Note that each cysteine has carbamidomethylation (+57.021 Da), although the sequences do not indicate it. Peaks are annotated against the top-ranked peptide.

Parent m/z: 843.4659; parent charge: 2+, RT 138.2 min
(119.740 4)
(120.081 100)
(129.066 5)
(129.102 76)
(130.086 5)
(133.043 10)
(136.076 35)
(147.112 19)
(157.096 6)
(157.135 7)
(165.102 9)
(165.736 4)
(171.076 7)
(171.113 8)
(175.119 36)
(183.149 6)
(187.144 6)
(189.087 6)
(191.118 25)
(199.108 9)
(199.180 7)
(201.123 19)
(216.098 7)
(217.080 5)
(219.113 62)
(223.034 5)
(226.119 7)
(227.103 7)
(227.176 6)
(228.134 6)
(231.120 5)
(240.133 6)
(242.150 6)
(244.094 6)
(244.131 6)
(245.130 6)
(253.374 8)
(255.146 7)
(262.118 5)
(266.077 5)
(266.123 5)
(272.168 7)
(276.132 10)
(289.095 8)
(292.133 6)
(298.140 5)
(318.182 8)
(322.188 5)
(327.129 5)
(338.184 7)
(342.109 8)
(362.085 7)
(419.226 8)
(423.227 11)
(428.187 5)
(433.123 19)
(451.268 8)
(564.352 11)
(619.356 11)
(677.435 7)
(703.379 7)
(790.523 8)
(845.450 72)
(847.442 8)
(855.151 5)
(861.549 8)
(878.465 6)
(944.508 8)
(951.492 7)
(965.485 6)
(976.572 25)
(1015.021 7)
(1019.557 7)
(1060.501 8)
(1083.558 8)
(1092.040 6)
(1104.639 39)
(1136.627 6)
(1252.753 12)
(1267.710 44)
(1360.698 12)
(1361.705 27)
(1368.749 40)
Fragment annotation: 175.119 (y(1) +R), 338.184 (y(2) +Y), 451.268 (y(3) +L), 564.352 (y(4) +L), 677.435 (y(5) +L), 790.523 (y(6) +L), 861.549 (y(7) +A), 976.572 (y(8) +D), 1104.639 (y(9) +Q), 1267.710 (y(10) +Y), 1368.749 (y(11) +T), 219.113 (b(2) +FA), 318.182 (b(3) +V), 419.226 (b(4) +T), 191.118 (a(2)), 171.113 (internal AV), 199.180 (internal LL-CO), 201.123 (internal VT), 216.098 (internal QD-CO), 227.176 (internal LL), 244.094 (internal QD), 120.081 (Imm-F), 136.076 (Imm-Y)
What it could be:
1. FAVTYQDALLLLYR (prob. 0.99)
Modifications: none | Molecular formula: C81H124N18O21 | Theoretical neutral mass: 1684.9188 Da | Precursor error: -0.9 ppm | Backbone bonds with an ion: 12 of 13 | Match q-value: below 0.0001 | Protein: Bifunctional lysine-specific demethylase and histidyl-hydroxylase (NEMVEDRAFT_v1g216486, A7SRW4) | Location: 321-334 | Observed mass: 1684.917 Da | Stretches of unproven order: F1-A2

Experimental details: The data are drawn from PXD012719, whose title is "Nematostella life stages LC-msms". This one is from Nematostella vectensis. The digest was prepared with trypsin. Note that the data were acquired on Q Exactive with HCD fragmentation.